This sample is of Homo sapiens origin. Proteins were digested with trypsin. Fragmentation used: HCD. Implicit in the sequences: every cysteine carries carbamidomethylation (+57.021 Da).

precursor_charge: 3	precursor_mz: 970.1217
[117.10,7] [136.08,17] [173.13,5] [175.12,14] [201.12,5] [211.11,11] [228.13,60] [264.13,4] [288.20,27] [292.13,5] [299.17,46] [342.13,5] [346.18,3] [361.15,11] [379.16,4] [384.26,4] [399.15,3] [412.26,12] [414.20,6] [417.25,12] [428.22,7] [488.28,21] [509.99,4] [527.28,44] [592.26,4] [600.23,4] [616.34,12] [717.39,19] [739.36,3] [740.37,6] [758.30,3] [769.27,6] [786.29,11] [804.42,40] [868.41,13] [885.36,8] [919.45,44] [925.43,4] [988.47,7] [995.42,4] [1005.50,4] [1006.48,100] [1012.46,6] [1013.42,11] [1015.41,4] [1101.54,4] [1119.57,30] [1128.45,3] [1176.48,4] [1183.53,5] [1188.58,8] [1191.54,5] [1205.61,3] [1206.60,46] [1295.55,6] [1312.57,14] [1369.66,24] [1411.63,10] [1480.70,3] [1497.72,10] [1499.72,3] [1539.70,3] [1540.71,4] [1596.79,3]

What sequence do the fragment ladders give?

The precursor m/z of 970.1217 at charge 3+ translates to a neutral mass of 2907.343 Da.

y ladder from the C-terminus, baseline water + proton = 19.018:
y1 175.12: +156.10 = R
y2 288.20: +113.08 = L/I
y3 417.25: +129.05 = E
y4 488.28: +71.03 = A
y5 616.34: +128.06 = Q
y6 717.39: +101.05 = T
y7 804.42: +87.03 = S
y8 919.45: +115.03 = maybe D
y9 1006.48: +87.03 = S
y10 1119.57: +113.09 = L/I
y11 1206.60: +87.03 = S
y12 1369.66: +163.06 = Y
y13 1497.72: +128.06 = Q
y14 1596.79: +99.07 = V
Beyond the last y ion, up to the whole peptide (MH+): 1311.56 = a gap that this step does not resolve

Starting from a proton (1.007), the b series reads from the N-terminus:
b2 228.13: +227.12 = maybe A + R, or L/I + N, or Q + V; order not shown
b3 299.17: +71.04 = A
b4 412.26: +113.09 = L/I
b5 527.28: +115.02 = D
b7 739.36: +212.08 = maybe D + P; order not shown
b8 868.41: +129.05 = E
b9 925.43: +57.02 = G
b10 1012.46: +87.03 = S
b12 1183.53: +171.07 = maybe G + N; order not shown
b13 1312.57: +129.04 = E
b14 1411.63: +99.06 = V
b15 1539.70: +128.07 = Q

These steps get as far as [227.12]ALD[212.08]EGS[171.07]EVQYSLS[115.03]STQAELR, leaving the gaps open. L is written for L/I.

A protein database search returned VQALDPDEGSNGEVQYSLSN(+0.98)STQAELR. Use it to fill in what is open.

The gap of 227.12 is VQ, calculated 227.127.
The gap of 212.08 is PD, calculated 212.080.
The gap of 171.07 is NG, calculated 171.064.
The gap of 115.03 is N(+0.98), calculated 115.027.
The whole peptide comes to 2907.337 Da, against 2907.343 measured.

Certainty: confident, 99%
What each peak is: 175.12 [y1], 288.20 [y2], 417.25 [y3], 488.28 [y4], 616.34 [y5], 717.39 [y6], 804.42 [y7], 919.45 [y8], 1006.48 [y9], 1119.57 [y10], 1206.60 [y11], 1369.66 [y12], 1497.72 [y13], 1596.79 [y14], 1191.54 [y22^2], 228.13 [b2], 299.17 [b3], 412.26 [b4], 527.28 [b5], 739.36 [b7], 868.41 [b8], 925.43 [b9], 1012.46 [b10], 1183.53 [b12], 1312.57 [b13], 1411.63 [b14], 1539.70 [b15], 988.47 [y9-18], 1188.58 [y11-18], 1480.70 [y13-17], 740.37 [y13-18^2], 211.11 [b2-17], 384.26 [a4], 173.13 [int(SL-28)], 201.12 [int(SL)], 264.13 [int(QY-28)], 292.13 [int(QY)], 342.13 [int(PDE)], 361.15 [int(QYS-18)], 379.16 [int(QYS)], 399.15 [int(PDEG)], 414.20 [int(GEVQ)], 428.22 [int(QALD)], 600.23 [int(PDEGSN)], 136.08 [imm Y], 1540.71 [b15 M+1]